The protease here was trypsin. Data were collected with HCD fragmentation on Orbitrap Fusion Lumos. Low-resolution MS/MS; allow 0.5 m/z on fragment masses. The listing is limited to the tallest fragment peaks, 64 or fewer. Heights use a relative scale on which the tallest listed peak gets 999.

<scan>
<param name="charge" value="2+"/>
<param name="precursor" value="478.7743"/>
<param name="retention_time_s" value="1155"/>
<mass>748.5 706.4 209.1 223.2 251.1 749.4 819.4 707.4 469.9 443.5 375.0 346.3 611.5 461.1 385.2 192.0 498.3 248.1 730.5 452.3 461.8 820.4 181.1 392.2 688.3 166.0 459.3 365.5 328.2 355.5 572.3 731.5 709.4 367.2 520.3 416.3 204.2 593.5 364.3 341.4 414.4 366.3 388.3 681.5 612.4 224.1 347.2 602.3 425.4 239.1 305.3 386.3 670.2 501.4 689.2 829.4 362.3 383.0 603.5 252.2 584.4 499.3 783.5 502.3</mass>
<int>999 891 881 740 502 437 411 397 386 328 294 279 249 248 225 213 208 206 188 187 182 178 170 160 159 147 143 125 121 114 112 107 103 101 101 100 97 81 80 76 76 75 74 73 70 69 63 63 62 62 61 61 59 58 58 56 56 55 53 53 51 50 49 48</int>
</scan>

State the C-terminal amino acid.
Residue: lysine (K).

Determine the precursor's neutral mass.
955.534 Da; that is (m/z − 1.00728) times 2.

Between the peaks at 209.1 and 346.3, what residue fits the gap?
Delta = 137.2; match: histidine (H) (residue mass 137.1).

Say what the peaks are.
748.5 y6, 209.1 b2, 749.4 y6 M+1, 469.9 prec-18^2+, 443.5 y7^2+, 375.0 y6^2+, 346.3 b3, 611.5 y5, 385.2 y3, 498.3 y4, 248.1 y2, 730.5 y6-18, 181.1 a2, 459.3 b4, 328.2 b3-18, 572.3 b5, 709.4 b6, 367.2 y3-18, 681.5 a6, 612.4 y5 M+1, 386.3 y3 M+1, 499.3 y4 M+1

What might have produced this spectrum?
1. AHHILHTK - 99%

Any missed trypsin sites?
None were missed.

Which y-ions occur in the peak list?
y2, y3, y4, y5, y6 and y7.